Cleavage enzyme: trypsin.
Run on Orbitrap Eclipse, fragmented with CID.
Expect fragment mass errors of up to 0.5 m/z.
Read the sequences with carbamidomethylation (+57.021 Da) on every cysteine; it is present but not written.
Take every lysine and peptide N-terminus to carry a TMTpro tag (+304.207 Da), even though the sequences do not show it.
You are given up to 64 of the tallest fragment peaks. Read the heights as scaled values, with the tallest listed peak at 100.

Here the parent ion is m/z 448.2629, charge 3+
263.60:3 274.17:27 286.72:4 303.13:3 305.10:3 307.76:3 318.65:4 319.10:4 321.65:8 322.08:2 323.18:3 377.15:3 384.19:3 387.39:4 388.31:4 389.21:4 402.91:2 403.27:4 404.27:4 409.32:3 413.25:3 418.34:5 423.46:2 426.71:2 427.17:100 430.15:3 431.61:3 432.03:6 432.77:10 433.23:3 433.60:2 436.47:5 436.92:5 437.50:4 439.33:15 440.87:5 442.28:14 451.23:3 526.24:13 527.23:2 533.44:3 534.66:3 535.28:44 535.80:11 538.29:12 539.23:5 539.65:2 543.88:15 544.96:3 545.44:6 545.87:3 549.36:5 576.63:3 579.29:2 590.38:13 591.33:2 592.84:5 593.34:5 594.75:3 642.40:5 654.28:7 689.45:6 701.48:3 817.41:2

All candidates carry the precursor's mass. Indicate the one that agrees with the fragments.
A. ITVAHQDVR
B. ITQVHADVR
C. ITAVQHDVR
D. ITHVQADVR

ITAVQHDVR, option C.

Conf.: secure
Fragment assignments:
274.17,y2
526.24,y4
654.28,y5
418.34,b1
590.38,b3
689.45,b4
817.41,b5
535.28,b7²⁺
442.28,parent-H2O³⁺
527.23,y4 isotope
591.33,b3 isotope